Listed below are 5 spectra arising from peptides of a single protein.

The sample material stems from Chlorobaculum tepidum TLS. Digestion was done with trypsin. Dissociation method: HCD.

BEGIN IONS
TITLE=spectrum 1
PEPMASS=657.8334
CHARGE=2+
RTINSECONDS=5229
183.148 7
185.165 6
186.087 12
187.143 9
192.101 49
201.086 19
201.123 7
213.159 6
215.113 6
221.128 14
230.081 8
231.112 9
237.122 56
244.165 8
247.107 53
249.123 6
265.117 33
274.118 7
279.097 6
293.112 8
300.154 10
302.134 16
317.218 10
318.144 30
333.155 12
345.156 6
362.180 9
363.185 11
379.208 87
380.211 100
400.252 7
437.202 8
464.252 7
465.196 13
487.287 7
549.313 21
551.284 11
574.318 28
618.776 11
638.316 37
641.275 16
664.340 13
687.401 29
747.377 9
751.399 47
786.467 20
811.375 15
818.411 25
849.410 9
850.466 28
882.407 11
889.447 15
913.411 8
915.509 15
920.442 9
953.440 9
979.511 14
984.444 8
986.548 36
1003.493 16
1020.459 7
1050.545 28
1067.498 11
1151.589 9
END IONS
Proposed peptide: YTAEVLSSM(ox)GLK
Reliability: 99%
Could also be: none close
Marked peaks:
y3 +GLK: 317.218
y4 +M(ox): 464.252
y5 +S: 551.284
y6 +S: 638.316
y7 +L: 751.399
y8 +V: 850.466
y9 +E: 979.511
y10 +A: 1050.545
y11 +T: 1151.589
b2 +YT: 265.117
b4 +AE: 465.196
y4-CH4SO: 400.252
y5-CH4SO: 487.287
y6-CH4SO: 574.318
y7-CH4SO: 687.401
y8-CH4SO: 786.467
y9-CH4SO: 915.509
y10-CH4SO: 986.548
b2-H2O: 247.107
b3-H2O: 318.144
a2: 237.122
a4: 437.202
int AEV: 300.154
int TAE: 302.134
Further peaks fit a co-eluting peptide: FTNAAM(ox)DGFAVR, charge 2, m/z 658.31; its peaks: b2 249.123, y5 549.313, y6 664.340, y7 811.375, y8 882.407

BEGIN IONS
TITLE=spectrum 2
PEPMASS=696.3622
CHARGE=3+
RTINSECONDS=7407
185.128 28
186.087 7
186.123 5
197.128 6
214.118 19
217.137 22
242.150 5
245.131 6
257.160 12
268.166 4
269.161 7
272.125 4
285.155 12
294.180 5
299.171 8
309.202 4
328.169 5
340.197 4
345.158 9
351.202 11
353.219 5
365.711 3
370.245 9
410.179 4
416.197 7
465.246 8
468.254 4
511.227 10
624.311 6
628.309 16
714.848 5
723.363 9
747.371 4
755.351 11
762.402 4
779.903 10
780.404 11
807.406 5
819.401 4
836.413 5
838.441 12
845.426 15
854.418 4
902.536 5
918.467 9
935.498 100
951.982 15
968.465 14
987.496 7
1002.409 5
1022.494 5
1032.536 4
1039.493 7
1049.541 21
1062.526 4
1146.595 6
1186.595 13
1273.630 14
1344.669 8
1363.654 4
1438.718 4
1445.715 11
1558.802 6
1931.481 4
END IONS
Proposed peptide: LAGGVMITASHNPPIYNGFK
Reliability: 99%
Could also be: none close
Marked peaks:
y2 +FK: 294.180
y3 +G: 351.202
y4 +N: 465.246
y5 +Y: 628.309
y7 +PI: 838.441
y8 +P: 935.498
y8 2+: 468.254
y9 +N: 1049.541
y10 +H: 1186.595
y11 +S: 1273.630
y12 +A: 1344.669
y13 +T: 1445.715
y13 2+: 723.363
y14 +I: 1558.802
y14 2+: 779.903
y15 2+ +M: 845.426
y18 2+ +GGV: 951.982
y19 2+ +A: 987.496
b2 +LA: 185.128
b3 +G: 242.150
b4 +G: 299.171
y8-NH3: 918.467
y13-NH3 2+: 714.848
y15-H2O 2+: 836.413
int AGG: 186.087
int GGV: 214.118
int MI-CO: 217.137
int MI: 245.131
int AGGV: 285.155
int GGVM: 345.158
int ASHN: 410.179
y14 2+ iso1: 780.404

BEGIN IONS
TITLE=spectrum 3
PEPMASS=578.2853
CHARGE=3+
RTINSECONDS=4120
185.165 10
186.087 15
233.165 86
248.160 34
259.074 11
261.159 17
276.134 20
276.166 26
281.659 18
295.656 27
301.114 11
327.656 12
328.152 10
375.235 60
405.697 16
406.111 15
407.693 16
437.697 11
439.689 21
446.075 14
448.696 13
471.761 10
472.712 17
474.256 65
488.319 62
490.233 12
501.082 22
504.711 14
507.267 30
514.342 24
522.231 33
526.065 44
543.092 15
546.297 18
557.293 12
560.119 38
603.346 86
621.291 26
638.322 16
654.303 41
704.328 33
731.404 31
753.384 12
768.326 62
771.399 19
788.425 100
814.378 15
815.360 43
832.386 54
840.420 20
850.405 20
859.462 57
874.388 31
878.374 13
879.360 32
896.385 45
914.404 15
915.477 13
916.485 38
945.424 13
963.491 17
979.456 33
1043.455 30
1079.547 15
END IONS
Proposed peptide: IAHNAM(ox)YGAGQDIVTR
Reliability: 99%
Could also be: none close
Marked peaks:
y2 +TR: 276.166
y3 +V: 375.235
y4 +I: 488.319
y5 +D: 603.346
y6 +Q: 731.404
y7 +G: 788.425
y8 +A: 859.462
y9 +G: 916.485
y10 +Y: 1079.547
b5: 507.267
b6 +M(ox): 654.303
b6 2+: 327.656
b8 +YG: 874.388
b8 2+: 437.697
b9 +A: 945.424
y7-NH3: 771.399
int GAG: 186.087
int GQD: 301.114
Further peaks fit a co-eluting peptide: IFQM(ox)M(ox)PETK, charge 2, m/z 578.77; its peaks: y2 248.160, b2 261.159, y4 474.256, y5 621.291, y6 768.326, y7 896.385, y8 1043.455

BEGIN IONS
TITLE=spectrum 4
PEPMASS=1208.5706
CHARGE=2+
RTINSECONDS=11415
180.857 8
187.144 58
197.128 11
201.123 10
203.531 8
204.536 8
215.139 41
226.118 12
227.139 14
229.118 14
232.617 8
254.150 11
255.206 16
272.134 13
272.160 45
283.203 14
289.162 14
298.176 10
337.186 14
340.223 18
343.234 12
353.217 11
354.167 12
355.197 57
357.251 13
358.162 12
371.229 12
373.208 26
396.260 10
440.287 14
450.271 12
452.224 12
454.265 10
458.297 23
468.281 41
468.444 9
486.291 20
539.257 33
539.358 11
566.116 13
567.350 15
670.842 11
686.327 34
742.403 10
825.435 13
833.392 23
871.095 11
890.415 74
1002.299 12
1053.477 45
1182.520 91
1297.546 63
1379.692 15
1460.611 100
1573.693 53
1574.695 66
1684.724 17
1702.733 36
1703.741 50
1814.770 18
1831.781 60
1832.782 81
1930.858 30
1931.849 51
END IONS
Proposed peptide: TLTGLVEELYDEYGFFSYNR
Reliability: 99%
Could also be: none close
Marked peaks:
y2 +NR: 289.162
y3 +Y: 452.224
y4 +S: 539.257
y5 +F: 686.327
y6 +F: 833.392
y7 +G: 890.415
y8 +Y: 1053.477
y9 +E: 1182.520
y10 +D: 1297.546
y11 +Y: 1460.611
y12 +L: 1573.693
y13 +E: 1702.733
y14 +E: 1831.781
y15 +V: 1930.858
b2 +TL: 215.139
b4 +TG: 373.208
b5 +L: 486.291
y2-NH3: 272.134
y13-H2O: 1684.724
b2-H2O: 197.128
b3-H2O: 298.176
b4-H2O: 355.197
b5-H2O: 468.281
b6-H2O: 567.350
b8-H2O: 825.435
a2: 187.144
a5: 458.297
int VE-CO: 201.123
int VE: 229.118
int LTG-H2O: 254.150
int LTG: 272.160
int VEE: 358.162
int TGLV: 371.229
y12 iso1: 1574.695
y13 iso1: 1703.741
y14 iso1: 1832.782
y15 iso1: 1931.849

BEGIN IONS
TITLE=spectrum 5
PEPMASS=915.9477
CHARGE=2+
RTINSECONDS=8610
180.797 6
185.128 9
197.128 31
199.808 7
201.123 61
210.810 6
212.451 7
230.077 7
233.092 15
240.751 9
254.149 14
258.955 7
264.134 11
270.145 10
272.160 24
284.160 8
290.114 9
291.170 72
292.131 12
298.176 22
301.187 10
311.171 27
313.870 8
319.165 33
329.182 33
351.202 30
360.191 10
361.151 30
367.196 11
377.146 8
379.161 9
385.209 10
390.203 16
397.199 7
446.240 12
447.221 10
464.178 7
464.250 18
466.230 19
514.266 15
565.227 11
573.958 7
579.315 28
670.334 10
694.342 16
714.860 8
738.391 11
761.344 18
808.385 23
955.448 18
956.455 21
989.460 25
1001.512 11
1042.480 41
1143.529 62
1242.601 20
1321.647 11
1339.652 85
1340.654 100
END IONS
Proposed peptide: SIAGYPVTSFNDLDGFK
Reliability: 99%
Could also be: none close
Marked peaks:
y3 +GFK: 351.202
y4 +D: 466.230
y5 +L: 579.315
y6 +D: 694.342
y7 +N: 808.385
y8 +F: 955.448
y9 +S: 1042.480
y10 +T: 1143.529
y11 +V: 1242.601
y12 +P: 1339.652
y12 2+: 670.334
b2 +SI: 201.123
b3 +A: 272.160
b4 +G: 329.182
y12-H2O: 1321.647
b3-H2O: 254.149
b4-H2O: 311.171
a4: 301.187
int IA: 185.128
int PV: 197.128
int ND: 230.077
int AGY: 292.131
int PVT: 298.176
int YPV: 360.191
int FND: 377.146
int PVTS: 385.209
int SFND: 464.178
y8 iso1: 956.455
y12 iso1: 1340.654

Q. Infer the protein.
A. Phosphoglucomutase/phosphomannomutase family protein (CT0279, Q8KFP3).

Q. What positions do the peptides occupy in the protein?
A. YTAEVLSSMGLK (60-71), LAGGVMITASHNPPIYNGFK (93-112), IAHNAMYGAGQDIVTR (178-193), TLTGLVEELYDEYGFFSYNR (359-378), SIAGYPVTSFNDLDGFK (402-418).

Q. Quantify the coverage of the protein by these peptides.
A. Sequence coverage: 85/460 residues, 18%.